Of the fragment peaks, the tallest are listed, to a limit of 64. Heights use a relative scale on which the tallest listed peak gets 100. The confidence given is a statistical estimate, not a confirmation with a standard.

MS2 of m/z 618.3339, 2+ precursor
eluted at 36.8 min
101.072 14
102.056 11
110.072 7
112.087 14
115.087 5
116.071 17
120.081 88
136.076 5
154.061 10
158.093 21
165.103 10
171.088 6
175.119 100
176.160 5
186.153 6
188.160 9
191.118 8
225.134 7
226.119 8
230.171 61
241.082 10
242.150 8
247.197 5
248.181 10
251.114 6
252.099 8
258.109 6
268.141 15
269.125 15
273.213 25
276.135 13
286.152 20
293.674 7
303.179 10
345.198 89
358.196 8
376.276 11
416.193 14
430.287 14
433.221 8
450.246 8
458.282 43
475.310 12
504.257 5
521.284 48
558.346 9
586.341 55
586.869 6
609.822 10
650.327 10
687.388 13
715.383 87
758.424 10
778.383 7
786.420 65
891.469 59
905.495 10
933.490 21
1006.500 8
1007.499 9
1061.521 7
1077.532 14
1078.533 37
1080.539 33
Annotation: 175.119 [y(1)], 345.198 [b(1)], 120.081 [imm(F)], 715.383 [b(4)], 786.420 [b(5)], 230.171 [whole tag], 891.469 [y(7)], 586.341 [b(3)], 521.284 [y(4)], 458.282 [b(2)], 933.490 [b(6)], 158.093 [y(1)-NH3], 286.152 [y(2)-NH3], 112.087 [imm(R-NH3)], 430.287 [a(2)], 101.072 [imm(Q)], 687.388 [a(4)], 276.135 [internal FQ], 102.056 [imm(E)], 758.424 [a(5)], 609.822 [parent-NH3^2], 650.327 [y(5)], 303.179 [y(2)], 905.495 [a(6)], 558.346 [a(3)], 242.150 [internal LQ], 450.246 [y(3)], 433.221 [y(3)-NH3], 778.383 [y(6)], 258.109 [internal QE], 504.257 [y(4)-NH3]
First choice: (+229.16)-DLQEAFQR (0.99)
Mods: a TMT 6/10/11-plex tag on the N-terminus | Formula: C51[13C]4H87N14[15N]O17 | Mass error: +1.9 ppm | Share of listed intensity explained: 72% | Cleavages seen: 7 of 7

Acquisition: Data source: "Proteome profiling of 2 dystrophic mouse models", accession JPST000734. Taxon: Mus musculus. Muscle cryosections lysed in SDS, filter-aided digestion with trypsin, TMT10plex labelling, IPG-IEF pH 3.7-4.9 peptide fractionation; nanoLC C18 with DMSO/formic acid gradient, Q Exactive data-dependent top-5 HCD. Sample conditions: strain: C57BL/6 background; material: tibialis anterior muscle; health: mixed: healthy and Duchenne muscular dystrophy models; multiplexed genotypes: wild type, mdx, mdx52 (3 mice each); fraction: IEF fraction 33. Proteolytic enzyme: trypsin. Mass spectrometer: Q Exactive. Fragmentation method: HCD.